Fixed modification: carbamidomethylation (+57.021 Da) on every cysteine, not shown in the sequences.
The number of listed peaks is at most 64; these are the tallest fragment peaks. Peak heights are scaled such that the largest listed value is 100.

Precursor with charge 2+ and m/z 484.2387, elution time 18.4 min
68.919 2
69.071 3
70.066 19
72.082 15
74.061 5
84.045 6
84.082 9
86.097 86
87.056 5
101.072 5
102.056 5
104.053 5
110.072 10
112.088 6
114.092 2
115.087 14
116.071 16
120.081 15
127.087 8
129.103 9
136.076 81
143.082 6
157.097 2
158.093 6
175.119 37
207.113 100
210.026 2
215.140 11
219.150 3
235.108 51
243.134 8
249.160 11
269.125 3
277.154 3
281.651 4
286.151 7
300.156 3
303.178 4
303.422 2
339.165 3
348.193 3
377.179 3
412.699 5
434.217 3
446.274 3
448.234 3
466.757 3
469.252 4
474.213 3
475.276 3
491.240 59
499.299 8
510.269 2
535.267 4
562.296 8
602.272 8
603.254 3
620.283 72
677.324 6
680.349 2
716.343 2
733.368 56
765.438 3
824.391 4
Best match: AYIEGMQR
Chance of being right: 99%
PTMs: none
Theoretical neutral mass: 966.4593 Da
Mass error: +3.7 ppm
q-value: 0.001
Measured neutral mass: 966.463 Da
Labelled peaks:
immonium E-H2O 84.045
immonium L/I 86.097
immonium Q 101.072
immonium E 102.056
immonium M 104.053
immonium R-NH3 112.088
immonium Y 136.076
y1-NH3 158.093
y1 175.119
a2 207.113
IE-CO internal 215.140
b2 235.108
IE internal 243.134
YI-CO internal 249.160
YI internal 277.154
y2-NH3 286.151
IEG internal 300.156
y2 303.178
b3 348.193
y3 434.217
y4-NH3 474.213
y4 491.240
y5-H2O 602.272
y5-NH3 603.254
y5 620.283
y6-NH3 716.343
y6 733.368

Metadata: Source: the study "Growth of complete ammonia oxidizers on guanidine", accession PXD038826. Sample source (organism): Candidatus Nitrospira inopinata. The digestion used trypsin. Recorded with HCD fragmentation (instrument: Q Exactive HF).